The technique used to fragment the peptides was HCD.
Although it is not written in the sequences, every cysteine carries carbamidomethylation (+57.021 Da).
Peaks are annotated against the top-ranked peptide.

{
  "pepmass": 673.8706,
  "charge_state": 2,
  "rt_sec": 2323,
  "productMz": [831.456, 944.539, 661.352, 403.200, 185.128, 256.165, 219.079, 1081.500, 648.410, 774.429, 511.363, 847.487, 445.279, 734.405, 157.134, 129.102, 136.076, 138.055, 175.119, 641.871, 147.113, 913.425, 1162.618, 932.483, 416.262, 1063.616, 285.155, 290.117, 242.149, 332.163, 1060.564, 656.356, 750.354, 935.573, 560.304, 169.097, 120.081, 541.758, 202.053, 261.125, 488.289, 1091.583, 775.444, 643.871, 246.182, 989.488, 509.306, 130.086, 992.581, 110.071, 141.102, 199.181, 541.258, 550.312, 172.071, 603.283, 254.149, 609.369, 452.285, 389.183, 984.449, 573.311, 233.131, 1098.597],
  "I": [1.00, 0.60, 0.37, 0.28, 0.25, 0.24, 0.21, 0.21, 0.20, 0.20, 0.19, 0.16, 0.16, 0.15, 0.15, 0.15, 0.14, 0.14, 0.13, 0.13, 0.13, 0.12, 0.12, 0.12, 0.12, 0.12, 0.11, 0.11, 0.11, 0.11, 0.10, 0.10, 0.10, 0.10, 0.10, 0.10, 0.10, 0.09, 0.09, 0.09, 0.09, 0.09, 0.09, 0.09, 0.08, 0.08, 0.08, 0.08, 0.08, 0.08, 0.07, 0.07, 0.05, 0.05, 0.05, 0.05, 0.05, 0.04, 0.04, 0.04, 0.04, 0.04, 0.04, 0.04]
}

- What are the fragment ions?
  147.113 = y1 +K; 246.182 = y2 +V; 445.279 = y4 +AQ; 560.304 = y5 +D; 661.352 = y6 +T; 774.429 = y7 +L; 831.456 = y8 +G; 944.539 = y9 +L; 1091.583 = y10 +M[+15.9949]; 1162.618 = y11 +A; 185.128 = b2 +LA; 256.165 = b3 +A; 403.200 = b4 +M[+15.9949]; 573.311 = b6 +LG; 129.102 = y1-H2O; 130.086 = y1-NH3; 452.285 = b5-CH4SO; 509.306 = b6-CH4SO; 157.134 = a2; 641.871 = prec-CH4SO++; 219.079 = int. AM[+15.9949]; 233.131 = int. M[+15.9949]L-CO; 261.125 = int. M[+15.9949]L; 290.117 = int. AAM[+15.9949]; 332.163 = int. AM[+15.9949]L; 389.183 = int. AM[+15.9949]LG

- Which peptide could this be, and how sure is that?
  LAAM[+15.9949]LGLTDAQVK
Match confidence: very strong
Close rivals: none close